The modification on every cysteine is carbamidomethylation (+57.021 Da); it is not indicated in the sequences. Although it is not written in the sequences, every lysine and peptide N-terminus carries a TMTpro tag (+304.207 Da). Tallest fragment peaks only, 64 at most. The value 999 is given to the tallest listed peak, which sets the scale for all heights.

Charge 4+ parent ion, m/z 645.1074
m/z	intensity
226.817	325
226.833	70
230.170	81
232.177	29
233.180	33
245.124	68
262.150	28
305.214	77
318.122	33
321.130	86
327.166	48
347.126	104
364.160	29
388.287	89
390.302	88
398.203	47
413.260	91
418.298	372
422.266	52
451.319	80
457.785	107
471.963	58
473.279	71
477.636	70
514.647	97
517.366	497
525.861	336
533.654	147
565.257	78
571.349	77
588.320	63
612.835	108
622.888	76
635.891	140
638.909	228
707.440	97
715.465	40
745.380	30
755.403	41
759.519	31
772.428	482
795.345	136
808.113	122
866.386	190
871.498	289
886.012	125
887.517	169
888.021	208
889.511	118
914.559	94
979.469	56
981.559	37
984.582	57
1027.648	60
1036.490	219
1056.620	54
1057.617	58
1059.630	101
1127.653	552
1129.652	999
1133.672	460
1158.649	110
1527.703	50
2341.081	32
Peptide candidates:
* SLLKPEHQGLATEVMCR 0.95
Modifications: only the fixed ones
Elemental formula: C99[13C]14H191N27[15N]4O32S2
Monoisotopic mass: 2576.4064 Da
Matched intensity: 22%
Cleavages seen: 9 of 16
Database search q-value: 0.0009
Precursor neutral mass: 2576.400 Da
Order not shown by the fragments: S1-K4, P5-E6, T12-E13, M15-R17
Annotated peaks:
305.21: tag ion
318.12: y2-NH3
364.16: int PEH
471.96: b7^3
514.65: b8^3
525.86: b4^2
533.65: b9^3
565.26: y4
571.35: b10^3
638.91: b6^2
707.44: b7^2
795.35: y6
866.39: y7
979.47: y8
1036.49: y9
1056.62: b14^2
1527.70: y13
Likely interfering peptide: LVPTQALSR, 2+, precursor 644.90. Ions: y2 262.15, b2 517.37, b4 715.47, y7 772.43, y8 871.50, b6 914.56, b7 1027.65

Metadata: The enzyme used for digestion was trypsin. The mass spectrometer was Orbitrap Fusion Lumos.